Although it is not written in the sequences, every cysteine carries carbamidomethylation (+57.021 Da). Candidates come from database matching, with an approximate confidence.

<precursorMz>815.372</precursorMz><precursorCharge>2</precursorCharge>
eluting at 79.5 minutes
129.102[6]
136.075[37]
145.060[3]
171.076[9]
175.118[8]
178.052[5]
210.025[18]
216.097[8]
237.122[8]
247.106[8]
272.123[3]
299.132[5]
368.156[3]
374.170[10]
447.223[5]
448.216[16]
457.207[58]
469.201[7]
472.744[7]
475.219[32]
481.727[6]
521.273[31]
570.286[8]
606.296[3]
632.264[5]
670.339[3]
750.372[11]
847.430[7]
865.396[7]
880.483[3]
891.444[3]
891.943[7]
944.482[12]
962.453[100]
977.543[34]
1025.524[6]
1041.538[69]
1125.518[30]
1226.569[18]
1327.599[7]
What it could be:
  SGASTTYPMQCSALR | 0.99
Chemical formula: C66H108N20O24S2 | Explained intensity: 36% | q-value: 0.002 | Source protein: Eukaryotic translation initiation factor 5A (eEF5, Q9GU68) | Location: 13-27 | Observed mass: 1628.729 Da | Cleavage: one end was not made by the enzyme | Order taken from the database: S1-G2, M9-Q10, C11-L14
Peak annotations: 175.118 (y1) | 606.296 (y5) | 865.396 (y7) | 962.453 (y8) | 481.727 (y8²⁺) | 1125.518 (y9) | 1226.569 (y10) | 1327.599 (y11) | 145.060 (b2) | 216.097 (b3) | 136.075 (Y immonium)

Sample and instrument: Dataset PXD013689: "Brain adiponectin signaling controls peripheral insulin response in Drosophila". The sample comes from Drosophila melanogaster. Sample conditions: material: whole larvae lysate; extract: anti-Myc immunoprecipitation. Proteins were digested with trypsin. The instrument used was Q Exactive.